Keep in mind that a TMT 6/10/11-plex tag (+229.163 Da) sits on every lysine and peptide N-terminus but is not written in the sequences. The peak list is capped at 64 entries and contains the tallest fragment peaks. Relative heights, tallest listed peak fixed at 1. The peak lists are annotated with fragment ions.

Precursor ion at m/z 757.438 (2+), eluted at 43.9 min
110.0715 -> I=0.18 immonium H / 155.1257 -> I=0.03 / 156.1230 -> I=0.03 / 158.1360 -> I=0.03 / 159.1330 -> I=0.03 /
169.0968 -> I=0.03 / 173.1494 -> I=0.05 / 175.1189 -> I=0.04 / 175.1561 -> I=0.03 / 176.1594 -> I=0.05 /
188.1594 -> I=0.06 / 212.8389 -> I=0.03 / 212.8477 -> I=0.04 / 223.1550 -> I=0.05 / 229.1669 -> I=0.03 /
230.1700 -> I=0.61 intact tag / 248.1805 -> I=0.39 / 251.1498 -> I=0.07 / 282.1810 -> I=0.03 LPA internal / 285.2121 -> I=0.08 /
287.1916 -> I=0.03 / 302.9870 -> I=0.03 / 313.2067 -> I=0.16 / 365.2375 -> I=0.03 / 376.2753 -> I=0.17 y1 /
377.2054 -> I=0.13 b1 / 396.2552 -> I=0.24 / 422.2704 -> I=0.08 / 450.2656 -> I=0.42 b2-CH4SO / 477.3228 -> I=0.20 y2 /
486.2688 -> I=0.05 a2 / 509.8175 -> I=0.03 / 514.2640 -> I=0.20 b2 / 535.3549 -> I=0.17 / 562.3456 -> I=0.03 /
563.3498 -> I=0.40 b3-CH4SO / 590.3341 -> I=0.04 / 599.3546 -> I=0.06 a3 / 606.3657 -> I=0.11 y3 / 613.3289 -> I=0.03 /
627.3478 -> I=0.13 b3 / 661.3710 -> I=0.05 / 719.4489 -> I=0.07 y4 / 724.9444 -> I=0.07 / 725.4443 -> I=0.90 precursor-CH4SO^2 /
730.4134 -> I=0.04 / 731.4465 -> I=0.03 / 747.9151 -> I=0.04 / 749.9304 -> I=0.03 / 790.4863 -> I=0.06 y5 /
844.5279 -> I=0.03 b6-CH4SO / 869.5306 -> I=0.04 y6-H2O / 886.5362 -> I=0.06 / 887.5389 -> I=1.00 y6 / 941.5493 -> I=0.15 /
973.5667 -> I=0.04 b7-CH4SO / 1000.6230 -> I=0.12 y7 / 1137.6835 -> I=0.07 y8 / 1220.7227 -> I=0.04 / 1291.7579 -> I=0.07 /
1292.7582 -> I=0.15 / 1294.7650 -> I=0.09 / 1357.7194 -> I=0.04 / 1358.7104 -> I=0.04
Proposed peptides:
* M[Oxidation]HLPALETK 99%
Chemical formula: C62[13C]8H118N14[15N]2O18S; Matched intensity: 64%; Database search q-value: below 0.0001; Stretches of unproven order: none

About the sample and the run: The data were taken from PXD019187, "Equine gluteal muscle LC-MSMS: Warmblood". organism=Equus caballus. Sample details: strain: Warmblood; material: gluteus medius muscle; mixed groups: myofibrillar myopathy and control horses in one TMT10 set; extract: RIPA buffer protein extract, tryptic peptides. The digest was prepared with trypsin. The spectra were recorded on Q Exactive HF.